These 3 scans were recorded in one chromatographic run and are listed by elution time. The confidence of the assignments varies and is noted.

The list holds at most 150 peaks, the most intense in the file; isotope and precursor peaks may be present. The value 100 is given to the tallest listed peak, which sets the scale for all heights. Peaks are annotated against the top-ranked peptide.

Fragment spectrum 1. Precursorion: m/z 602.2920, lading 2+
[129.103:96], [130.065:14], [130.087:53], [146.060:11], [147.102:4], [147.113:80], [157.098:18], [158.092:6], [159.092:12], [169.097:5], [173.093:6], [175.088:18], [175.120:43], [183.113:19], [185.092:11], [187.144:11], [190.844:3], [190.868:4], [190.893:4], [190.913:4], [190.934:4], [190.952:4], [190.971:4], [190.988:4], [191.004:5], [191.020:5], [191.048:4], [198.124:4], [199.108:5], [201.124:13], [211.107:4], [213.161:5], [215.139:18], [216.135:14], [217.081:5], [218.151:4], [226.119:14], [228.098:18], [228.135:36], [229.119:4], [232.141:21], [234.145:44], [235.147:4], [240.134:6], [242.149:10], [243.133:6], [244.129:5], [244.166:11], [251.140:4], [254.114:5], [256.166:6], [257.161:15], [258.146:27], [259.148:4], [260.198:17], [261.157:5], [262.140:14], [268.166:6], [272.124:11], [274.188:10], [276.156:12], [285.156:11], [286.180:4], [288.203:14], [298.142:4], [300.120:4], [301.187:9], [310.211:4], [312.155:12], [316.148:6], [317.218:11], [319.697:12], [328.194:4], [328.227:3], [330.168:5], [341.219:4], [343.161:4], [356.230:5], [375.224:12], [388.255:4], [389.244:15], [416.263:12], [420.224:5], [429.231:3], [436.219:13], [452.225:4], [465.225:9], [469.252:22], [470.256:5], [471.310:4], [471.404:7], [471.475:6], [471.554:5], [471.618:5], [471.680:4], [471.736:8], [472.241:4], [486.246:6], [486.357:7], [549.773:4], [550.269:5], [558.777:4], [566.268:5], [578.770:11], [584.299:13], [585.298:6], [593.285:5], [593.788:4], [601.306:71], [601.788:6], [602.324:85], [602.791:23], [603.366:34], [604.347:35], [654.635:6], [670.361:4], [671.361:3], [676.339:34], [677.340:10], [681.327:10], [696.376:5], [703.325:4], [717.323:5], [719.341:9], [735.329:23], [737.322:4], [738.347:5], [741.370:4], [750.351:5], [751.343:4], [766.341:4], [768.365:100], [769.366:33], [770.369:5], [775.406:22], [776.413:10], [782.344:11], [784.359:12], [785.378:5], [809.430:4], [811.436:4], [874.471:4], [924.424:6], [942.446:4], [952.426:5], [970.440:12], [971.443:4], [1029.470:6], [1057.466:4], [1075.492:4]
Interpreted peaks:
y1 +K	147.11
y2 +S	234.15
y3 +W(+15.99)	436.22
y6 +PSD	735.33
y9++ +PQR	558.78
b2 +SP	185.09
b4 +QR	469.25
b7 +PSD	768.37
b8 +W(+15.99)	970.44
b9 +S	1057.47
y1-H2O	129.10
y1-NH3	130.09
y2-H2O	216.14
y6-H2O	717.32
y9-H2O++	549.77
y9-NH3++	550.27
b4-NH3	452.23
b7-H2O	750.35
b7-NH3	751.34
b8-H2O	952.43
a2	157.10
a3	285.16
a8	942.45
a9	1029.47
prec-H2O++	593.29
int PSD	300.12
W immonium	159.09
y2 isotope	235.15
b4 isotope	470.26
prec-H2O++ isotope	593.79
b7 isotope	769.37
b7 2nd isotope	770.37
b8 isotope	971.44
Matches:
1. SPQRPSDW(+15.99)SK: 0.75

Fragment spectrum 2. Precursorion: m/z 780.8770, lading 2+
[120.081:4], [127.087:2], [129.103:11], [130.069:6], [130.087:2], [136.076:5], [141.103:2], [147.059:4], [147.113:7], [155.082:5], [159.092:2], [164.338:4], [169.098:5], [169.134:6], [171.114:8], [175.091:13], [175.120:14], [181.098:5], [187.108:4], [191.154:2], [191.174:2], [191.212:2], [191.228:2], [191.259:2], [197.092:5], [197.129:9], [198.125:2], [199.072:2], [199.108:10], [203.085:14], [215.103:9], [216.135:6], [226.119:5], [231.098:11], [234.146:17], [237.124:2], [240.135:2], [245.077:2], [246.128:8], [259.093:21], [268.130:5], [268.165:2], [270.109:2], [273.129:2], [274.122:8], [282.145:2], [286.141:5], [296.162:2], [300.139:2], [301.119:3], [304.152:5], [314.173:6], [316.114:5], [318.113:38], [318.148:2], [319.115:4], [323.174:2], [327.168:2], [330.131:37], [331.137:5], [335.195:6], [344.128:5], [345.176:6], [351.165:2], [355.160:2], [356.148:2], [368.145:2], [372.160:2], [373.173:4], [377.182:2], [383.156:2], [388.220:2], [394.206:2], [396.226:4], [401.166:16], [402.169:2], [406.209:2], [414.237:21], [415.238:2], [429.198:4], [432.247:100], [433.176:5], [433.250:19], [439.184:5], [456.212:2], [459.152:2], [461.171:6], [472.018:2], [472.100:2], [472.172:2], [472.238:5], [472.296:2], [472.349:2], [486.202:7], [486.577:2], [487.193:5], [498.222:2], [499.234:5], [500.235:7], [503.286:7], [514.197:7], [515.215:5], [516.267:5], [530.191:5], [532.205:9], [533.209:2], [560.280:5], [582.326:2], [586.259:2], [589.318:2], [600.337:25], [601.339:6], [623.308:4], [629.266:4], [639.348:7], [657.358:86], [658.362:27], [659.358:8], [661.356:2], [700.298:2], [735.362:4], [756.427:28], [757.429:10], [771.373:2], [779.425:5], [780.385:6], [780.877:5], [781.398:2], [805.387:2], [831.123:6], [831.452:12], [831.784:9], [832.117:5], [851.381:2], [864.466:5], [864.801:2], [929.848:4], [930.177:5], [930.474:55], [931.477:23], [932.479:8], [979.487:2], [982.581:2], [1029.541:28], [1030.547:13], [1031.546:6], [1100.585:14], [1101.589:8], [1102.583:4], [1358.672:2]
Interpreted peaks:
y1 +K	147.11
y2 +S	234.15
y3 +T	335.20
y4 +P	432.25
y5 +A	503.29
y6 +P	600.34
y7 +G	657.36
y8 +V	756.43
y9 +C[+71.0371]	930.47
y10 +V	1029.54
y11 +A	1100.59
y13 +DE[+14.0157]	1358.67
b2 +MA	203.09
b3 +D	318.11
b4 +E[+14.0157]	461.17
b5 +A	532.21
y1-H2O	129.10
y1-NH3	130.09
y2-H2O	216.14
y4-H2O	414.24
y6-H2O	582.33
y7-H2O	639.35
b5-H2O	514.20
a2	175.09
a4	433.18
prec++	780.88
int GP-CO	127.09
int PA-CO	141.10
int GP	155.08
int PA	169.10
int AV	171.11
int PT-H2O	181.10
int E[+14.0157]A-CO	187.11
int E[+14.0157]A-H2O	197.09
int PT	199.11
int E[+14.0157]A	215.10
int GPA	226.12
int DE[+14.0157]-CO	231.10
int VC[+71.0371]-CO	246.13
int DE[+14.0157]	259.09
int PTS-H2O	268.13
int VC[+71.0371]	274.12
int PTS	286.14
int E[+14.0157]AV-H2O	296.16
int E[+14.0157]AV	314.17
int GPAP	323.17
int ADE[+14.0157]	330.13
int ADE[+14.0157]A	401.17
int DE[+14.0157]AV	429.20
b3 isotope	319.12
int ADE[+14.0157] isotope	331.14
int ADE[+14.0157]A isotope	402.17
y4-H2O isotope	415.24
y4 isotope	433.25
b5 isotope	533.21
y6 isotope	601.34
y7 isotope	658.36
y8 isotope	757.43
y9 isotope	931.48
y9 2nd isotope	932.48
y10 isotope	1030.55
y10 2nd isotope	1031.55
y11 isotope	1101.59
y11 2nd isotope	1102.58
Matches:
1. MADE[+14.0157]AVC[+71.0371]VGPAPTSK: 0.40

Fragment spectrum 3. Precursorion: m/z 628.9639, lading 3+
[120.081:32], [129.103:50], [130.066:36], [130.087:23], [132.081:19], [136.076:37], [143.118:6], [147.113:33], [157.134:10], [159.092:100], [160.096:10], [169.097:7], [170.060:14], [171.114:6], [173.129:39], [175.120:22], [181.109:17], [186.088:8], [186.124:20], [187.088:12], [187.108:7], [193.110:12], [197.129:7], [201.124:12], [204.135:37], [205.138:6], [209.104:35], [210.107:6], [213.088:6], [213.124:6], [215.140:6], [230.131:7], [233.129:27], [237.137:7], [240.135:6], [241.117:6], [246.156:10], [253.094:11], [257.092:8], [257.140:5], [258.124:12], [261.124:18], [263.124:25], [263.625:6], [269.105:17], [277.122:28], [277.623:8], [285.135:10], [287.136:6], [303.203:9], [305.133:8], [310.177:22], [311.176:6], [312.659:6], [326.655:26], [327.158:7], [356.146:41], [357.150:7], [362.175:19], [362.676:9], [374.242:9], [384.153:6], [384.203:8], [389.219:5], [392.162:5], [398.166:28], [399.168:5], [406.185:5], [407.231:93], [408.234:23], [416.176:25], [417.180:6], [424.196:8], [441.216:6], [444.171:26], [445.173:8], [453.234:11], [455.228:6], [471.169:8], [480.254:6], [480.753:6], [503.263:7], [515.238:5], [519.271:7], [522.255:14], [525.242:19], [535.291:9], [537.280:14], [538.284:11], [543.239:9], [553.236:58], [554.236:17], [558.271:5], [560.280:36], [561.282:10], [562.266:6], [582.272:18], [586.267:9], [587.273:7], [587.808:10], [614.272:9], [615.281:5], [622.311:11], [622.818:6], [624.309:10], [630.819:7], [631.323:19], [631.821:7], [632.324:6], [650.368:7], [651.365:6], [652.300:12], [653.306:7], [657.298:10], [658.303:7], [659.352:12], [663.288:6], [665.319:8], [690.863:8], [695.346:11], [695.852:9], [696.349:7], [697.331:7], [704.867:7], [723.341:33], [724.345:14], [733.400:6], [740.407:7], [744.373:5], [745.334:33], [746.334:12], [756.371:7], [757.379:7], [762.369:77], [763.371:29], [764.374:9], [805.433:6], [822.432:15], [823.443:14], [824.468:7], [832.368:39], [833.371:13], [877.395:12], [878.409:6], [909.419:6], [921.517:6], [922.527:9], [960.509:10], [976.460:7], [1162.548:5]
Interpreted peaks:
y1 +K	147.11
y2 +Y	310.18
y3 +P	407.23
y4 +D	522.26
y5 +E(+14.02)	665.32
y6 +P	762.37
y7 +D	877.40
y8 +V	976.46
y9 +W	1162.55
b2 +HM	269.11
b3 +F	416.18
b4 +H	553.24
b4++	277.12
b5 +V	652.30
b5++	326.66
b6 +A	723.34
b6++	362.18
b7 +W	909.42
b9++ +VD	562.27
y1-H2O	129.10
y1-NH3	130.09
y3-H2O	389.22
b3-H2O	398.17
a4	525.24
a5	624.31
a6	695.35
int VA-CO	143.12
int VA	171.11
int DP	213.09
int PE(+14.02)-CO	213.12
int AW-CO	230.13
int PY-CO	233.13
int HV	237.14
int PE(+14.02)	241.12
int FH-CO	257.14
int AW	258.12
int PY	261.12
int FH	285.14
int DPE(+14.02)	356.15
int FHV	384.20
int DPE(+14.02)D	471.17
F immonium	120.08
Y immonium	136.08
W immonium	159.09
W immonium isotope	160.10
b4++ isotope	277.62
b5++ isotope	327.16
int DPE(+14.02) isotope	357.15
b6++ isotope	362.68
b3-H2O isotope	399.17
y3 isotope	408.23
b3 isotope	417.18
b4 isotope	554.24
b5 isotope	653.31
a6 isotope	696.35
b6 isotope	724.35
y6 isotope	763.37
y6 2nd isotope	764.37
Matches:
1. HMFHVAWVDPE(+14.02)DPYK: 0.90
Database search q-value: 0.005

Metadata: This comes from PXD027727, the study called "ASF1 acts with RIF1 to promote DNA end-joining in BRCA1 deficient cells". The specimen is from Homo sapiens. Sample details: strain: HEK293T; material: cells; genotype: SFB tag knock-in at endogenous RIF1 N-terminus; treatment: bait: SFB-RIF1; extract: soluble fraction, tandem affinity purification. Protease for the digest: trypsin. MS2 spectra: HCD, acquired on Q Exactive HF.